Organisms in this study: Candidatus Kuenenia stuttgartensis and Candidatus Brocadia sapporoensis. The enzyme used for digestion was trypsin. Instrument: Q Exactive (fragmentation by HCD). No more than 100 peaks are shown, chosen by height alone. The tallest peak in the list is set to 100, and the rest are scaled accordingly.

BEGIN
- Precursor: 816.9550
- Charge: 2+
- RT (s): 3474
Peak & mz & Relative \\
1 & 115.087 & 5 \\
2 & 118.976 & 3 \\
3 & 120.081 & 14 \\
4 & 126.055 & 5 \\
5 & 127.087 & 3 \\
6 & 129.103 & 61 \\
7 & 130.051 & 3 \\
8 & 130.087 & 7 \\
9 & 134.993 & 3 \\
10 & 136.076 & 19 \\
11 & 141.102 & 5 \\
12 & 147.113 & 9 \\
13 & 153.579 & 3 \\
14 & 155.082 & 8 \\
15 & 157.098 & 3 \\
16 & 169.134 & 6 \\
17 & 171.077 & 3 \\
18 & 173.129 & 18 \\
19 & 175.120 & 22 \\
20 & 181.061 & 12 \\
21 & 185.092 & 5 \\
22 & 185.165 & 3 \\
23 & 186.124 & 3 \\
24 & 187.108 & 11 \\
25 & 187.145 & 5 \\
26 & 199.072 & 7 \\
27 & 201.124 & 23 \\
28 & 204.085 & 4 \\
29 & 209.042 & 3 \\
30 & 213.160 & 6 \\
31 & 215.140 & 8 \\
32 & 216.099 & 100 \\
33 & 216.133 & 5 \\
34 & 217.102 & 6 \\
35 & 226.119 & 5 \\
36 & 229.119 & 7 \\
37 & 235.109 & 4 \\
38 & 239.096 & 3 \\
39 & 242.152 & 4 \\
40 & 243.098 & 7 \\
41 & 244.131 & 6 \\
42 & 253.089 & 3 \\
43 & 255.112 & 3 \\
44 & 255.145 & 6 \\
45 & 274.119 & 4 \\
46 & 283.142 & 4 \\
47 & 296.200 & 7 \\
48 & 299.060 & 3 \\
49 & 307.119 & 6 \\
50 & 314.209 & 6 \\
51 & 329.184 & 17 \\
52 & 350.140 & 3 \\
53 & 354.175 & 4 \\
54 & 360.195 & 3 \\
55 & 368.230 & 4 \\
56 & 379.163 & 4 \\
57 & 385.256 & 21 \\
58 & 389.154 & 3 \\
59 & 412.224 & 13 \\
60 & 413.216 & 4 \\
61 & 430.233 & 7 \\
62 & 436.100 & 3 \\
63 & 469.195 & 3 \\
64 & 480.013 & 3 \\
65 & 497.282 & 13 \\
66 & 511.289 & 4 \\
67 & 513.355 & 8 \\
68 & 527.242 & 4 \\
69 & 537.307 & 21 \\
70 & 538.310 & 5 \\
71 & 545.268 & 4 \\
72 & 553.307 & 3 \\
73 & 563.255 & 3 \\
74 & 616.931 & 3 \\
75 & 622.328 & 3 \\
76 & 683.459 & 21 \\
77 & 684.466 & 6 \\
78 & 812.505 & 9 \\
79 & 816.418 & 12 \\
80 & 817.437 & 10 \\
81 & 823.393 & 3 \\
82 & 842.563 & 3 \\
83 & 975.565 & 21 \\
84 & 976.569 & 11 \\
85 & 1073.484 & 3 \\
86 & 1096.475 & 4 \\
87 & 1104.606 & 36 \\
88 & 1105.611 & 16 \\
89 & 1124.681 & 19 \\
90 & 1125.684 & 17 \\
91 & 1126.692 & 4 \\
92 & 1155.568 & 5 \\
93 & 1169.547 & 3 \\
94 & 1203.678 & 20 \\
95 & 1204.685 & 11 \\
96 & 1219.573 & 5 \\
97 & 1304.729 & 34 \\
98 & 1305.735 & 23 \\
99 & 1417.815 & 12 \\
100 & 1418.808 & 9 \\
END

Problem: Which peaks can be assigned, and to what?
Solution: 175.120 y1, 385.256 y3, 513.355 y4, 683.459 y6, 812.505 y7, 975.565 y8, 1104.606 y9, 1203.678 y10, 1304.729 y11, 1417.815 y12, 216.099 b2, 329.184 b3, 430.233 b4, 368.230 y3-NH3, 199.072 b2-NH3, 412.224 b4-H2O, 511.289 b5-H2O, 173.129 int TV-CO, 187.145 int IT-CO, 201.124 int TV, 215.140 int IT, 229.119 int VE, 242.152 int QI, 296.200 int ITV-H2O, 314.209 int ITV, 136.076 immonium Y, 217.102 b2 iso1, 684.466 y6 iso1, 976.569 y8 iso1, 1105.611 y9 iso1, 1204.685 y10 iso1, 1305.735 y11 iso1, 1418.808 y12 iso1

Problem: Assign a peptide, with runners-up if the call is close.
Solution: SQITVEYEGLKPIR
Estimated confidence: 0.99

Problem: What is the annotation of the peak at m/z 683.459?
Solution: m/z 683.459 is due to y6, that is, the last 6 residues (GLKPIR), charge 1+.

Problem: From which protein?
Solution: S-adenosylmethionine synthase (metK_2, A0A2C9CJ81, Kuenenia stuttgartiensis), residues 170 to 183 (shared; other genes: 1).

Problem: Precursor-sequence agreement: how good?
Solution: m/z (calc) = 816.9514; error = +4.4 ppm.